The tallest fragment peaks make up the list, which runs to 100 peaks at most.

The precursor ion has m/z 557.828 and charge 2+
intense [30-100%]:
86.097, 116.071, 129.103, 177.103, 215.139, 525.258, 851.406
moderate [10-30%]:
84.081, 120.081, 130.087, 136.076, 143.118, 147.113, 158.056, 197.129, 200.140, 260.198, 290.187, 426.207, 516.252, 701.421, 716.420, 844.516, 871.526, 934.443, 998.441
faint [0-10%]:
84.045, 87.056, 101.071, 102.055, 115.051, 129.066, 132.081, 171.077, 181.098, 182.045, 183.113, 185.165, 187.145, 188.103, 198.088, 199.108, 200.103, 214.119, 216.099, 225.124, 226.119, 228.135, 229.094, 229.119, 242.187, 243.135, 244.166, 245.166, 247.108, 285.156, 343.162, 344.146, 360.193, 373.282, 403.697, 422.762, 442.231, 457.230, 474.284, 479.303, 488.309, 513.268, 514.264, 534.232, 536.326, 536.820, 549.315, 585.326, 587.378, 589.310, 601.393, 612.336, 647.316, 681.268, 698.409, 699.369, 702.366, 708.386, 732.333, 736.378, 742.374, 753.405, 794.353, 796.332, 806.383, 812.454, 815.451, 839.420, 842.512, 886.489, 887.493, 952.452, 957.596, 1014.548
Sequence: [+42.0106]-NIKDIDILK as its M+1 isotope
How sure: 80%
Other possibilities: [+42.0106]-N[+0.9840]IKDIDILK (10%)
Observed mass: 1113.641 Da (M+1 peak)
Annotated peaks, assuming the first: 147.11: y1, 260.20: y2, 373.28: y3, 488.31: y4, 601.39: y5, 716.42: y6, 844.52: y7, 422.76: y7++, 957.60: y8, 479.30: y8++, 513.27: b4, 129.10: y1-H2O, 130.09: y1-NH3, 242.19: y2-H2O, 698.41: y6-H2O, 129.07: a1, 344.15: internal DID, 457.23: internal DIDI, 84.08: imm. K-NH3, 86.10: imm. L/I, 87.06: imm. N, 514.26: b4 iso1

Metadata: Organism(s): Borreliella burgdorferi. Conditions of this sample: run type: fraction series; strain: B31-5A4; extract: total proteome, high pH reversed-phase fractionation; fraction: fraction 14.